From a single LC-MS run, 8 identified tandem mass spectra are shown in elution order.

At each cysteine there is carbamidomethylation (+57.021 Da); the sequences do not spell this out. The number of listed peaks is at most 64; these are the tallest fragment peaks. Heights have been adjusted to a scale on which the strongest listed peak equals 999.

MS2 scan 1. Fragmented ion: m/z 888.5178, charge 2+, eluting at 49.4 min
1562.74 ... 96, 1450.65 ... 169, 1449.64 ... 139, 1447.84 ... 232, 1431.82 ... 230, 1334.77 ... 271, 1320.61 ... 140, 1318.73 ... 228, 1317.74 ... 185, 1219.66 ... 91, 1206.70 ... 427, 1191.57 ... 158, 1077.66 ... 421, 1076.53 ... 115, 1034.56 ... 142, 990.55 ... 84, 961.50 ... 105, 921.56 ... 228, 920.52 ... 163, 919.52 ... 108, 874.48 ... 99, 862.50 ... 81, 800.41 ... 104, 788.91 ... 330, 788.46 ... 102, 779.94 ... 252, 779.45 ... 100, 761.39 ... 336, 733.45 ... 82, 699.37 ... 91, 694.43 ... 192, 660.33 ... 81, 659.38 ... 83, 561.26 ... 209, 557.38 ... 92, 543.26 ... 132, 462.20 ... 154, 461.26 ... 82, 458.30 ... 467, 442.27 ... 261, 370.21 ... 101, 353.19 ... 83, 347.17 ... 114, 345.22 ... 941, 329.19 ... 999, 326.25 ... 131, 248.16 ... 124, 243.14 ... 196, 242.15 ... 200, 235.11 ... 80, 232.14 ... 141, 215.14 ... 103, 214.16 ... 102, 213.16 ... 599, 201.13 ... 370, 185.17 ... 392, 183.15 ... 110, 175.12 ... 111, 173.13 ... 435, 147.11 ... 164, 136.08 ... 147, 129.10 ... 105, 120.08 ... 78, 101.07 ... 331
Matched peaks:
| m/z | ion |
|---|---|
| 147.11 | y1 |
| 248.16 | y2 |
| 345.22 | y3 |
| 458.30 | y4 |
| 557.38 | y5 |
| 694.43 | y6 |
| 921.56 | y8 |
| 1077.66 | y10 |
| 1206.70 | y11 |
| 1334.77 | y12 |
| 1447.84 | y13 |
| 788.46 | y14++ |
| 201.13 | b2 |
| 329.19 | b3 |
| 442.27 | b4 |
| 699.37 | b6 |
| 1219.66 | b11 |
| 1318.73 | b12 |
| 1431.82 | b13 |
| 129.10 | y1-H2O |
| 1317.74 | y12-NH3 |
| 779.45 | y14-H2O++ |
| 779.94 | y14-NH3++ |
| 173.13 | a2 |
| 185.17 | VL-CO internal |
| 213.16 | VL internal |
| 214.16 | IQ-CO internal |
| 242.15 | IQ internal |
| 370.21 | QLQ internal |
| 101.07 | immonium Q |
Possible peptides:
- SIQLQEGVNIHVLPTK: 99%

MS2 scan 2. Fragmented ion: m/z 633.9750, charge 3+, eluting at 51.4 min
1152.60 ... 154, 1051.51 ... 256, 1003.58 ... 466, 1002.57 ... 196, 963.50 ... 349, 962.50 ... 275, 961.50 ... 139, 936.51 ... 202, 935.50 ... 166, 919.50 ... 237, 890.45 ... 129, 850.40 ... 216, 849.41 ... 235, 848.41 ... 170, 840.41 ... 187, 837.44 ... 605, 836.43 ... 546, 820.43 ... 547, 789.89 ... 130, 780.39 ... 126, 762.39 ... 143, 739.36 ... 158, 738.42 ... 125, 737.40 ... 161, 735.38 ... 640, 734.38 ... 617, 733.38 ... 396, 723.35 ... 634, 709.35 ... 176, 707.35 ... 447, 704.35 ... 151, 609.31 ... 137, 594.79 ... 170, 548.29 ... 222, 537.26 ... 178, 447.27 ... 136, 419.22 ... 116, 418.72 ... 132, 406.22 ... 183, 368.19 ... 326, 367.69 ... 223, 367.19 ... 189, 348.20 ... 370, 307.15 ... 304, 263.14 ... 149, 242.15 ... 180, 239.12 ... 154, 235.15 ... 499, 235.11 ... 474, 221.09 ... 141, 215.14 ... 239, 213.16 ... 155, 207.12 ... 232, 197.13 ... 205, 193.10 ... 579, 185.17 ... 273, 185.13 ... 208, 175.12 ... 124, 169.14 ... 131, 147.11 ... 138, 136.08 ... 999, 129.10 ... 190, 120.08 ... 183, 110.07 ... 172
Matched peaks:
| m/z | ion |
|---|---|
| 175.12 | y1 |
| 709.35 | y5 |
| 780.39 | y6 |
| 1051.51 | y9 |
| 594.79 | y10++ |
| 739.36 | y13++ |
| 789.89 | y14++ |
| 840.41 | y15++ |
| 221.09 | b2 |
| 193.10 | a2 |
| 110.07 | immonium H |
| 120.08 | immonium F |
| 136.08 | immonium Y |
Possible peptides:
- GYTTAAFHGDVASFWNR: 99%
Another precursor seems to contribute: THQLENIVIDPVMVCK/3 at m/z 632.67, with y1 147.11, b2 239.12, y2 307.15, y3 406.22, y4 537.26, b5 609.31, b6 723.35, y6 733.38, b7 836.43, y7 848.41, b8 935.50, y8 961.50

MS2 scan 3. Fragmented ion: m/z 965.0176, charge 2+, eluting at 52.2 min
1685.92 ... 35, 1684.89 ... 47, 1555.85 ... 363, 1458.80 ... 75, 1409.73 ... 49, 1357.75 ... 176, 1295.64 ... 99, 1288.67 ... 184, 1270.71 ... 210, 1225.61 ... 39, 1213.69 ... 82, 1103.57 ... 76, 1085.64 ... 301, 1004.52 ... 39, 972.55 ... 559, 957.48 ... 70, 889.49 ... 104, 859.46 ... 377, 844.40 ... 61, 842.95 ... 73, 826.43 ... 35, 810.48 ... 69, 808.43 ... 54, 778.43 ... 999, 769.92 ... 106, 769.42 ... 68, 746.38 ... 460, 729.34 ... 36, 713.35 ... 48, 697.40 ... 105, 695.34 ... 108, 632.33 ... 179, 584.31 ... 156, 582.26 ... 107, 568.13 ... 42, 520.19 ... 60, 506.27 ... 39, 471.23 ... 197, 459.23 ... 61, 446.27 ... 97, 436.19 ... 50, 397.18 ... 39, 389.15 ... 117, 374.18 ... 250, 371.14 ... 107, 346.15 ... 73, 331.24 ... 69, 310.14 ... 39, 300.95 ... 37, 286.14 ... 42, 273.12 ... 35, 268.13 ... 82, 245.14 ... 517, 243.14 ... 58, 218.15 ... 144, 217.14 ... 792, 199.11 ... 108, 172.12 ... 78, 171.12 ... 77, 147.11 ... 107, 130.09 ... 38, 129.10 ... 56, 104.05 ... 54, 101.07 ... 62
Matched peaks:
| m/z | ion |
|---|---|
| 147.11 | y1 |
| 218.15 | y2 |
| 331.24 | y3 |
| 446.27 | y4 |
| 632.33 | y6 |
| 746.38 | y7 |
| 859.46 | y8 |
| 972.55 | y9 |
| 1085.64 | y10 |
| 1213.69 | y11 |
| 1270.71 | y12 |
| 1357.75 | y13 |
| 1458.80 | y14 |
| 1555.85 | y15 |
| 778.43 | y15++ |
| 1684.89 | y16 |
| 842.95 | y16++ |
| 245.14 | b2 |
| 374.18 | b3 |
| 844.40 | b8 |
| 957.48 | b9 |
| 129.10 | y1-H2O |
| 130.09 | y1-NH3 |
| 729.34 | y7-NH3 |
| 769.42 | y15-H2O++ |
| 769.92 | y15-NH3++ |
| 217.14 | a2 |
| 171.12 | PT-CO internal |
| 199.11 | PT internal |
| 243.14 | IE internal |
| 268.13 | PTS-H2O internal |
| 273.12 | SGQ internal |
| 286.14 | PTS internal |
| 471.23 | PTSGQ internal |
| 584.31 | PTSGQI internal |
| 101.07 | immonium Q |
| 104.05 | immonium M |
Possible peptides:
- MIEPTSGQILINGEDIAK: 99%
Another precursor seems to contribute: EMQMIYQDPYASLNPK/2 at m/z 964.46, with b3 389.15, b4 520.19, y8 889.49, y9 1004.52, y11 1295.64

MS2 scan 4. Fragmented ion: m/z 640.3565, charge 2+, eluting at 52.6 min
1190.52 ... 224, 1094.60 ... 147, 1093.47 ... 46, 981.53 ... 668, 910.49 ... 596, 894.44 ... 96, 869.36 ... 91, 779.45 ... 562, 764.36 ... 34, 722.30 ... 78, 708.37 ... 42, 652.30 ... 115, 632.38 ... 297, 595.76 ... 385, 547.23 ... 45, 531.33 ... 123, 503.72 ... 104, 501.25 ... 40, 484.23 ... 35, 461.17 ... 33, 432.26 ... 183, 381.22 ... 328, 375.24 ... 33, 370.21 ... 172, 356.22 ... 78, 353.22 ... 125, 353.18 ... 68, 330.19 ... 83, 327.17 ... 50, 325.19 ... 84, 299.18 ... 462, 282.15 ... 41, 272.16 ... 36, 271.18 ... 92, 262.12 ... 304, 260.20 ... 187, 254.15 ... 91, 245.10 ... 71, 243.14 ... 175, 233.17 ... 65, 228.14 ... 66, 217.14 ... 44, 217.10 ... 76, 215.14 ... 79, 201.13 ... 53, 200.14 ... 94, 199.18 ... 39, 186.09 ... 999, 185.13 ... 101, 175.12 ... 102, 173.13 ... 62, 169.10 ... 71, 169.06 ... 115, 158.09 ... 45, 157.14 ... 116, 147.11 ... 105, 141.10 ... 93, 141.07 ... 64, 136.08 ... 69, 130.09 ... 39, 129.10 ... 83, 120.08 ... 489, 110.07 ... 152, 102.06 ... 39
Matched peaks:
| m/z | ion |
|---|---|
| 175.12 | y1 |
| 375.24 | y3 |
| 432.26 | y4 |
| 531.33 | y5 |
| 632.38 | y6 |
| 779.45 | y7 |
| 910.49 | y8 |
| 981.53 | y9 |
| 186.09 | b2 |
| 299.18 | b3 |
| 370.21 | b4 |
| 501.25 | b5 |
| 169.06 | b2-NH3 |
| 282.15 | b3-NH3 |
| 353.18 | b4-NH3 |
| 484.23 | b5-NH3 |
| 158.09 | a2 |
| 271.18 | a3 |
| 157.14 | IA-CO internal |
| 173.13 | TV-CO internal |
| 185.13 | IA internal |
| 200.14 | NI-CO internal |
| 201.13 | TV internal |
| 228.14 | NI internal |
| 120.08 | immonium F |
Possible peptides:
- ANIAMFTVGTVR: 99%

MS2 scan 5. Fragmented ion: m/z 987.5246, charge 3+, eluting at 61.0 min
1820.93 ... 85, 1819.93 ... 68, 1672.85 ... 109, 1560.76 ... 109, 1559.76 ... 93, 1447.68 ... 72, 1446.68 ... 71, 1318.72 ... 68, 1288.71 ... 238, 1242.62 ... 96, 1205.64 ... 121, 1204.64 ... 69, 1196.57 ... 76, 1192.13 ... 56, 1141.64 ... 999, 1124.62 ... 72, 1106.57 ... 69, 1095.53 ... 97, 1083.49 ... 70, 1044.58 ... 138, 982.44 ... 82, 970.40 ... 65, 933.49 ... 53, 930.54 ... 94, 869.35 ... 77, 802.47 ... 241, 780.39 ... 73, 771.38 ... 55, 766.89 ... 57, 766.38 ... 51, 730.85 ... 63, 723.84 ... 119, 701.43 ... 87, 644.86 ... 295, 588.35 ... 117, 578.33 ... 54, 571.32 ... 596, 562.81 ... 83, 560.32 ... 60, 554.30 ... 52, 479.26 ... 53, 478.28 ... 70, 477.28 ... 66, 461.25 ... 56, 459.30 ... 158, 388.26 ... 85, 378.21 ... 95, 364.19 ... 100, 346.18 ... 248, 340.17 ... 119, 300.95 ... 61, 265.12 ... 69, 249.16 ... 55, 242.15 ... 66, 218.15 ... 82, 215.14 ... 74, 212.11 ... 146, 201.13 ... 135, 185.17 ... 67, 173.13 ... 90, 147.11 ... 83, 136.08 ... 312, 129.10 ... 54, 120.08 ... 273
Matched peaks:
| m/z | ion |
|---|---|
| 147.11 | y1 |
| 218.15 | y2 |
| 388.26 | y4 |
| 459.30 | y5 |
| 588.35 | y6 |
| 701.43 | y7 |
| 802.47 | y8 |
| 930.54 | y9 |
| 1044.58 | y10 |
| 1141.64 | y11 |
| 571.32 | y11++ |
| 1288.71 | y12 |
| 644.86 | y12++ |
| 1192.13 | y21++ |
| 201.13 | b2 |
| 364.19 | b3 |
| 477.28 | b4 |
| 578.33 | b5 |
| 1446.68 | b12 |
| 723.84 | b12++ |
| 1559.76 | b13 |
| 780.39 | b13++ |
| 1672.85 | b14 |
| 1819.93 | b15 |
| 129.10 | y1-H2O |
| 1124.62 | y11-NH3 |
| 562.81 | y11-NH3++ |
| 346.18 | b3-H2O |
| 560.32 | b5-H2O |
| 771.38 | b13-H2O++ |
| 173.13 | a2 |
| 212.11 | PN internal |
| 215.14 | LT internal |
| 242.15 | AGL internal |
| 265.12 | TY internal |
| 340.17 | PNQ internal |
| 378.21 | TYL internal |
| 554.30 | PNQTL internal |
| 120.08 | immonium F |
| 136.08 | immonium Y |
| 1447.68 | b12 isotope |
| 1560.76 | b13 isotope |
| 1820.93 | b15 isotope |
Possible peptides:
- VTYLTPNEHEFDLLFPNQTLEAGLAK: 99%

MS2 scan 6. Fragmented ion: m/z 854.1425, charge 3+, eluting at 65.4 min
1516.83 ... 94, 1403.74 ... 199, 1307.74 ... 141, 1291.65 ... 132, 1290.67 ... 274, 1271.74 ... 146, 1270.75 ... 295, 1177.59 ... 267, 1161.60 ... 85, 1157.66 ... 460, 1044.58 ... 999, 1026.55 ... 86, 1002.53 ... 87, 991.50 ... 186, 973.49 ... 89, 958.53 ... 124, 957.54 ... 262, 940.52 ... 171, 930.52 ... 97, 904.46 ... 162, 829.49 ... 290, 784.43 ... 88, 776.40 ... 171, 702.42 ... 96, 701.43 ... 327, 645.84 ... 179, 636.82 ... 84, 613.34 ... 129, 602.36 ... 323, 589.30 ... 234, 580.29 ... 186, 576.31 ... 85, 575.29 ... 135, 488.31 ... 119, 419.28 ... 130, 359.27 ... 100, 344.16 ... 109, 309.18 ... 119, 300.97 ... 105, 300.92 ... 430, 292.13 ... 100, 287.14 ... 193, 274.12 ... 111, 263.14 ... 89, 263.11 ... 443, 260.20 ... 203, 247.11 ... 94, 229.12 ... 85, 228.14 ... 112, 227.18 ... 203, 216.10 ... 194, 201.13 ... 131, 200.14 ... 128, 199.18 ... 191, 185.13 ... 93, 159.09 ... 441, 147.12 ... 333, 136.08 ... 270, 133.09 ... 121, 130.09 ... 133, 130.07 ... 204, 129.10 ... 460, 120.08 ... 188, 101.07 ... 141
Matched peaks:
| m/z | ion |
|---|---|
| 147.12 | y1 |
| 260.20 | y2 |
| 359.27 | y3 |
| 488.31 | y4 |
| 602.36 | y5 |
| 701.43 | y6 |
| 829.49 | y7 |
| 957.54 | y8 |
| 1044.58 | y9 |
| 1157.66 | y10 |
| 1270.75 | y11 |
| 613.34 | b5 |
| 776.40 | b6 |
| 904.46 | b7 |
| 991.50 | b8 |
| 1177.59 | b9 |
| 589.30 | b9++ |
| 1290.67 | b10 |
| 645.84 | b10++ |
| 1403.74 | b11 |
| 1516.83 | b12 |
| 129.10 | y1-H2O |
| 130.09 | y1-NH3 |
| 940.52 | y8-NH3 |
| 973.49 | b8-H2O |
| 580.29 | b9-H2O++ |
| 636.82 | b10-H2O++ |
| 199.18 | LL-CO internal |
| 200.14 | QV-CO internal |
| 201.13 | LS internal |
| 216.10 | QS internal |
| 227.18 | LL internal |
| 228.14 | QV internal |
| 229.12 | EV internal |
| 274.12 | SW internal |
| 292.13 | YQ internal |
| 344.16 | SQQ internal |
| 101.07 | immonium Q |
| 136.08 | immonium Y |
| 159.09 | immonium W |
Possible peptides:
- KNQELYQSWLLLSQQVNEVLK: 99%

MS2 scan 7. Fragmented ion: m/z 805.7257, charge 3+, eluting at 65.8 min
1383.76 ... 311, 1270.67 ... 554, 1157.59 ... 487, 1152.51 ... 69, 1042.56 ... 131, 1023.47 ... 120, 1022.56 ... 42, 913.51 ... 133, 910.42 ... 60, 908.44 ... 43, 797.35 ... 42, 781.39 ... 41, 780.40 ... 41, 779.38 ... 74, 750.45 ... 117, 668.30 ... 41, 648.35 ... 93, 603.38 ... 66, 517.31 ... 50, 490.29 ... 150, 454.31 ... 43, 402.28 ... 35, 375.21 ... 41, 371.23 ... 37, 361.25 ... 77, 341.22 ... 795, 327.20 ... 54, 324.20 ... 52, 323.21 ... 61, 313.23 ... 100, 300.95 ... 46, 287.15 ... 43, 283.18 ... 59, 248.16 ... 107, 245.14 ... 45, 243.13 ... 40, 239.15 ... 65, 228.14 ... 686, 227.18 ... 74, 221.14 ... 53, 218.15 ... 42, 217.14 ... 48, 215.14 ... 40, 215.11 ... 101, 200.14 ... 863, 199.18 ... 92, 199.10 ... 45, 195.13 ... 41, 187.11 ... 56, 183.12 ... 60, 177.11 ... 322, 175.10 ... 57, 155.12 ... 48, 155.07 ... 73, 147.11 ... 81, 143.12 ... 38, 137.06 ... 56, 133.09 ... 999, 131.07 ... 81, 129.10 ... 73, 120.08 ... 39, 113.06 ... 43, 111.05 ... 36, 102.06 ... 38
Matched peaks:
| m/z | ion |
|---|---|
| 147.11 | y1 |
| 218.15 | y2 |
| 402.28 | y4 |
| 517.31 | y5 |
| 648.35 | y6 |
| 779.38 | y7 |
| 908.44 | y8 |
| 1023.47 | y9 |
| 1152.51 | y10 |
| 215.11 | b2 |
| 129.10 | y1-H2O |
| 200.14 | y2-H2O |
| 313.23 | y3-H2O |
| 187.11 | a2 |
| 102.06 | immonium E |
| 120.08 | immonium F |
Possible peptides:
- VDTSLEKFETLEDEMMDALAK: 90%
Another precursor seems to contribute: NLLLDEYFIEITK/2 at m/z 805.95, with b2 228.14, y2 248.16, b3 341.22, y3 361.25, b4 454.31, y4 490.29, y6 750.45, y7 913.51, y8 1042.56, y9 1157.59, y10 1270.67, y11 1383.76

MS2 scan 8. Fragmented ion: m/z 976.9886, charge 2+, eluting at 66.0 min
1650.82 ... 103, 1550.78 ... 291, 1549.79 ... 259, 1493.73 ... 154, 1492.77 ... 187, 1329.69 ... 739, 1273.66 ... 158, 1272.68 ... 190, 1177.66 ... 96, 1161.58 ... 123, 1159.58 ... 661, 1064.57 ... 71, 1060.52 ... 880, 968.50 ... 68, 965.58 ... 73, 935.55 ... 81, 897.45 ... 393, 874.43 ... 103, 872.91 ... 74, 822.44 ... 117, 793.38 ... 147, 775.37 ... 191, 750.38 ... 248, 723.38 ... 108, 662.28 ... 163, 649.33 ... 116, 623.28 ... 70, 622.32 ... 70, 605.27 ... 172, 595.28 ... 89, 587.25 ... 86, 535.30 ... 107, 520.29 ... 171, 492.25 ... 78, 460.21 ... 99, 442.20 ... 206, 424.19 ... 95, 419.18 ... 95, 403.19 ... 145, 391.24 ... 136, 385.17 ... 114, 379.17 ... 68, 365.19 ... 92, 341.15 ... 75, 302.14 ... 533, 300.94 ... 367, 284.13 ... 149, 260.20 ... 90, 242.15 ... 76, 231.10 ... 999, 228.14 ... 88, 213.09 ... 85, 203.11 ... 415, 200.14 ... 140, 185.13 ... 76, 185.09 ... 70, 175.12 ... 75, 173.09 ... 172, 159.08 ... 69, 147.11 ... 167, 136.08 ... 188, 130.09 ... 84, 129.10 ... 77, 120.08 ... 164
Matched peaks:
| m/z | ion |
|---|---|
| 147.11 | y1 |
| 260.20 | y2 |
| 391.24 | y3 |
| 520.29 | y4 |
| 649.33 | y5 |
| 750.38 | y6 |
| 897.45 | y7 |
| 1060.52 | y8 |
| 1159.58 | y9 |
| 1272.68 | y10 |
| 1329.69 | y11 |
| 1492.77 | y12 |
| 1549.79 | y13 |
| 1650.82 | y14 |
| 231.10 | b2 |
| 302.14 | b3 |
| 403.19 | b4 |
| 460.21 | b5 |
| 623.28 | b6 |
| 793.38 | b8 |
| 129.10 | y1-H2O |
| 130.09 | y1-NH3 |
| 213.09 | b2-H2O |
| 284.13 | b3-H2O |
| 385.17 | b4-H2O |
| 442.20 | b5-H2O |
| 605.27 | b6-H2O |
| 662.28 | b7-H2O |
| 775.37 | b8-H2O |
| 203.11 | a2 |
| 595.28 | a6 |
| 159.08 | TG internal |
| 173.09 | AT internal |
| 379.17 | TGYG internal |
| 120.08 | immonium F |
| 136.08 | immonium Y |
Possible peptides:
- TEATGYGLVYFTEEMLK with an M+1 precursor: 90%

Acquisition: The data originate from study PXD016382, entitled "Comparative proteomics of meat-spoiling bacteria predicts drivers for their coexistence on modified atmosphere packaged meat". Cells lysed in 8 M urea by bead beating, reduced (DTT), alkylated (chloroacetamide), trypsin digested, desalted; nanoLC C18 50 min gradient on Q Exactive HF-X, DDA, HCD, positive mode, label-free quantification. Conditions of this sample: material: bacterial cells; medium: meat simulation medium; time: exponential growth phase. For digestion, trypsin was used. Run on Q Exactive HF-X, fragmented with HCD.